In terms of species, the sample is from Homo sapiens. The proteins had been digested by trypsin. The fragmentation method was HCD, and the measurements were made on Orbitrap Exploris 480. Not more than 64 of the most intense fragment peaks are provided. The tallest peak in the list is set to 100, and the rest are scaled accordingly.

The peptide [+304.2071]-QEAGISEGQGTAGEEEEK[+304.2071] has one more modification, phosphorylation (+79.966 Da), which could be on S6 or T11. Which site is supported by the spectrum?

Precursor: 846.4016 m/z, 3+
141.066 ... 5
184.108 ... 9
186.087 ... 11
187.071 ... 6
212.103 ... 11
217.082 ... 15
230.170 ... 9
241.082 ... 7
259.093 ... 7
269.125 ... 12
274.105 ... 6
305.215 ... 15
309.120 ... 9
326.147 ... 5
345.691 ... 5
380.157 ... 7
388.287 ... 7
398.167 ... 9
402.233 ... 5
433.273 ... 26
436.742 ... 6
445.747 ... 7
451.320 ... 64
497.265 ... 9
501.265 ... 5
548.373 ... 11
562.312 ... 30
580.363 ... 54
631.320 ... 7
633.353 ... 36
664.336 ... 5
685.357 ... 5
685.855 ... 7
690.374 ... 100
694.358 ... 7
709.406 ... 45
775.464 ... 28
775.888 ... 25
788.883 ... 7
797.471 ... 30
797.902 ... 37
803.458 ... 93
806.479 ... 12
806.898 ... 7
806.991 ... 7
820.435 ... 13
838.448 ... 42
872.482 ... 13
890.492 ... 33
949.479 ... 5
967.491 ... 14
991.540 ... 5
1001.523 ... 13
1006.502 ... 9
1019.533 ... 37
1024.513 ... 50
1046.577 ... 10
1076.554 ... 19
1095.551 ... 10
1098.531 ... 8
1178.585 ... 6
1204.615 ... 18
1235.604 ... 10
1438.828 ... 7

Answer: T11 ([+304.2071]-QEAGISEGQGT[+79.9663]AGEEEEK[+304.2071]). There is a fit between b6 at 890.492, b7 at 1019.533 and b8 at 1076.554 and T11, and none between b6 at 890.492, b7 at 1019.533 and b8 at 1076.554 and S6.

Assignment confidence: confident
Labelled peaks:
| m/z | ion |
|---|---|
| 451.32 | y1 |
| 580.36 | y2 |
| 709.41 | y3 |
| 838.45 | y4 |
| 967.49 | y5 |
| 1024.51 | y6 |
| 1095.55 | y7 |
| 433.27 | b1 |
| 562.31 | b2 |
| 633.35 | b3 |
| 690.37 | b4 |
| 803.46 | b5 |
| 890.49 | b6 |
| 1019.53 | b7 |
| 1076.55 | b8 |
| 1204.62 | b9 |
| 820.44 | y4-H2O |
| 949.48 | y5-H2O |
| 1006.50 | y6-H2O |
| 1178.59 | y8-H3PO4 |
| 1235.60 | y9-H3PO4 |
| 872.48 | b6-H2O |
| 1001.52 | b7-H2O |
| 775.46 | a5 |
| 991.54 | a7 |
| 186.09 | GQ internal |
| 187.07 | EG internal |
| 217.08 | SE internal |
| 241.08 | EE-H2O internal |
| 259.09 | EE internal |
| 274.11 | SEG internal |
| 305.22 | whole tag |